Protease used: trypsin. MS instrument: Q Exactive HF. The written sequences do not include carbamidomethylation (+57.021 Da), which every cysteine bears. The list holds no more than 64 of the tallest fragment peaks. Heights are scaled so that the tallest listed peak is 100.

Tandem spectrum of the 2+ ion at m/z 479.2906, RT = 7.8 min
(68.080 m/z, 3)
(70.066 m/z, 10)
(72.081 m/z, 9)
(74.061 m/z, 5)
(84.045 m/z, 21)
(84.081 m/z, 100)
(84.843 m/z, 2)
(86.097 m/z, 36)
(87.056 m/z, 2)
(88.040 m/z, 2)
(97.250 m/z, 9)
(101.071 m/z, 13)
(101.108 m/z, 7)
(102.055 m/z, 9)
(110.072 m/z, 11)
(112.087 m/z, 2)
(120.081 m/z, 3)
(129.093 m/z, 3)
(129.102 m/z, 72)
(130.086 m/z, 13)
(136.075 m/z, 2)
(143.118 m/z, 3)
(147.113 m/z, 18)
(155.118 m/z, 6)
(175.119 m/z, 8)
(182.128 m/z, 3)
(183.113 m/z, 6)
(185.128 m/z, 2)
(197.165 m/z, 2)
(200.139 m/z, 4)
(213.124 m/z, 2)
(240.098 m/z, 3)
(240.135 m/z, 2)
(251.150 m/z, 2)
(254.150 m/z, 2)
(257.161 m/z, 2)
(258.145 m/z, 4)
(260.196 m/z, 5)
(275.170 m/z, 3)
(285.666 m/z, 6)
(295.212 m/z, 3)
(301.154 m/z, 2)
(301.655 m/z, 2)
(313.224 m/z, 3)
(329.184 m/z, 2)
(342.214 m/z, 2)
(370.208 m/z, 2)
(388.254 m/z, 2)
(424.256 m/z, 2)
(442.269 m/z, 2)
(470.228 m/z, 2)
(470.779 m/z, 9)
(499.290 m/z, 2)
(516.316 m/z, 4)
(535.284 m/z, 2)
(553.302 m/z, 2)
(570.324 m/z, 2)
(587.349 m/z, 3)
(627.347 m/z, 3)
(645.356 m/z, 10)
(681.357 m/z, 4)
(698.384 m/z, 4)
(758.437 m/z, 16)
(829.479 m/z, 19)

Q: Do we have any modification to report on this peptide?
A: Modifications to report: none.

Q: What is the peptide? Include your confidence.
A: KALEQQIK, 99%

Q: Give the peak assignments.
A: 84.081 = K-NH3 immonium, 129.102 = y1-H2O, 86.097 = L/I immonium, 84.045 = E-H2O immonium, 829.479 = y7, 147.113 = y1, 758.437 = y6, 130.086 = y1-NH3, 101.071 = Q immonium, 645.356 = y5, 470.779 = precursor-NH3²⁺, 102.055 = E immonium, 101.108 = a1, 183.113 = b2-NH3, 285.666 = b5²⁺, 260.196 = y2, 200.139 = b2, 516.316 = y4, 698.384 = b6, 681.357 = b6-NH3, 313.224 = b3, 627.347 = y5-H2O, 182.128 = b2-H2O, 295.212 = b3-H2O, 424.256 = b4-H2O, 499.290 = y4-NH3, 553.302 = b5-NH3, 442.269 = b4, 213.124 = b4-NH3²⁺, 370.208 = int. QQI, 570.324 = b5, 388.254 = y3

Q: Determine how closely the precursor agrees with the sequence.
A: Against the calculated m/z of 479.2900, the error is +1.2 ppm.

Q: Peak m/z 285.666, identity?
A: m/z 285.666 is labelled b5²⁺, which refers to the first 5 residues (KALEQ), charge 2+.

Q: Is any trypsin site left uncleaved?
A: 1, C-terminal to K1.